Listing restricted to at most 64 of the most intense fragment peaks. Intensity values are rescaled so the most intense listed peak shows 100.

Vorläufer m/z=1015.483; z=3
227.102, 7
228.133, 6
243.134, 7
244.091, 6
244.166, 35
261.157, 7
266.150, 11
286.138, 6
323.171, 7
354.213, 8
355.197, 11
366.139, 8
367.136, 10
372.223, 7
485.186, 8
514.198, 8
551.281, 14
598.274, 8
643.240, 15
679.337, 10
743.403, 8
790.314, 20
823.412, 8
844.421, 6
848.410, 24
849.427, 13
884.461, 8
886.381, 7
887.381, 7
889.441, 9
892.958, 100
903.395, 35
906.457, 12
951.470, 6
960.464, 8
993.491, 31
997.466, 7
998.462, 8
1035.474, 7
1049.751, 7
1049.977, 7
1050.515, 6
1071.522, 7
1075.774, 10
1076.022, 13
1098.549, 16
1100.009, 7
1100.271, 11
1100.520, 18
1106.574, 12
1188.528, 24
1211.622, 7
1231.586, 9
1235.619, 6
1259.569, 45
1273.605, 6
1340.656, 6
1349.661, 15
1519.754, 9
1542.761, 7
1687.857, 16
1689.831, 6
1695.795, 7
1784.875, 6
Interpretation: DNHFEFLLGDAPPAGLDQLSYEEIQPK picked at isotope +1 (85%)
PTMs: none
Formula: C138H203N33O45
Calculated mass: 3042.4611 Da
Explained intensity: 65%
Source protein: Eukaryotic translation initiation factor 4 gamma 3 (PSYICH_LOCUS8672, A0A9P0GFD5)
Residues: 1449-1475
Organism: Psylliodes chrysocephalus
Observed mass: 3043.427 Da (M+1 peak)
Order not shown by the fragments: D1-H3, L8-D10, P13-A14, G15-L16, D17-Q18, E22-I24, P26-K27
Fragment matches:
* 243.134 = int(EI)
* 244.091 = int(DQ)
* 244.166 = y2
* 261.157 = int(FL)
* 266.150 = int(APP)
* 286.138 = int(LGD)
* 323.171 = int(PPAG)
* 354.213 = y3-H2O
* 355.197 = y3-NH3
* 367.136 = b3
* 372.223 = y3
* 514.198 = b4
* 551.281 = int(PPAGLD)
* 643.240 = b5
* 743.403 = y6
* 790.314 = b6
* 844.421 = y15++
* 886.381 = b7-NH3
* 887.381 = b7-NH3 isotope
* 889.441 = y7-NH3
* 892.958 = y16++
* 903.395 = b7
* 906.457 = y7
* 960.464 = b18-H2O++
* 993.491 = y8
* 998.462 = b8-H2O
* 1106.574 = y9
* 1188.528 = b10
* 1259.569 = b11
* 1349.661 = y11
* 1519.754 = y13
* 1687.857 = y15

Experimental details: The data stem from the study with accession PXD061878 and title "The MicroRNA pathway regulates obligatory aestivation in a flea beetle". This sample is of Psylliodes chrysocephalus origin. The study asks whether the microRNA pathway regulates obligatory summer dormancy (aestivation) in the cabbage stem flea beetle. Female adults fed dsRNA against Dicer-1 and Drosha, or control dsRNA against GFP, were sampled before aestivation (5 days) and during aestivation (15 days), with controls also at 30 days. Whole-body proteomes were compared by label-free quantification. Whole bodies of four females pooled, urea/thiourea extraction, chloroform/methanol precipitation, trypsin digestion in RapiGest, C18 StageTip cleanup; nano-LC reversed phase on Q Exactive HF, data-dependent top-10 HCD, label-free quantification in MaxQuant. The sample: material: whole body, adult females (pool of 4). Enzyme: trypsin. The data were collected using HCD fragmentation.